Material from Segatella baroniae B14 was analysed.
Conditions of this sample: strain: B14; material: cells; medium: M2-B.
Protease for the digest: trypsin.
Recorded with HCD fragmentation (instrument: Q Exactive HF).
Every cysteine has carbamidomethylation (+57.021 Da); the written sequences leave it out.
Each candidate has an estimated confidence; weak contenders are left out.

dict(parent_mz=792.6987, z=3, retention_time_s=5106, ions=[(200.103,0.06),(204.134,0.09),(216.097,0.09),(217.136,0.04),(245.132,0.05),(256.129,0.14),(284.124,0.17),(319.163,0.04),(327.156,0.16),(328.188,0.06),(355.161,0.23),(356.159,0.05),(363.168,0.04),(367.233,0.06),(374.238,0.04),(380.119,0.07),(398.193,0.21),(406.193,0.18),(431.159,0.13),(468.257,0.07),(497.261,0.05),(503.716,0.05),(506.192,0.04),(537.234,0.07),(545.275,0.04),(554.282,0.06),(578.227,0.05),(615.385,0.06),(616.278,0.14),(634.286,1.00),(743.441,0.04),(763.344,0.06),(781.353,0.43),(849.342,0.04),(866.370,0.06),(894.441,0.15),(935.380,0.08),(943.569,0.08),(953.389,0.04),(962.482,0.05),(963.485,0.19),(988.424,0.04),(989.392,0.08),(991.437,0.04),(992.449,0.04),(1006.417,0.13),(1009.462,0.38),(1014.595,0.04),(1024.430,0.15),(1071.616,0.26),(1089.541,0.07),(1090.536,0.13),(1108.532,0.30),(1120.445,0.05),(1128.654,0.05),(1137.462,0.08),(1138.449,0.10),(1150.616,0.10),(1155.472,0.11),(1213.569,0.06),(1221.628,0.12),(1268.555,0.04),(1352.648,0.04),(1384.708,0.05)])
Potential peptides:
* NTTGSGYNASAMLVDLFPMSDGK (prob. 99%)
PTMs: none
Matched intensity: 59%
Backbone bonds with an ion: 14 of 22
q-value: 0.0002
Protein: RagB/SusD domain protein (PBR_1733, D8DW12)
Protein positions: 313-335
Protein's organism: Segatella baroniae
Precursor neutral mass: 2375.074 Da
Stretches of unproven order: N1-T2, T3-A9, G22-K23
Peak assignments: {"y_2": 204.134, "b_2": 216.097, "int. ML-CO": 217.136, "int. ML": 245.132, "y_3": 319.163, "int. LVD": 328.188, "b_4-H2O": 356.159, "y_4": 406.193, "int. PMSD": 431.159, "y_5": 537.234, "y_6-H2O": 616.278, "y_6": 634.286, "y_7-H2O": 763.344, "y_7": 781.353, "b_9-NH3": 849.342, "b_9": 866.370, "y_8": 894.441, "b_10-H2O": 935.380, "b_10": 953.389, "y_9-NH3": 992.449, "b_11-H2O": 1006.417, "y_9": 1009.462, "b_11": 1024.430, "y_10": 1108.532, "b_12-H2O": 1137.462, "b_12-NH3": 1138.449, "b_12": 1155.472, "y_11": 1221.628, "b_13": 1268.555, "y_12": 1352.648}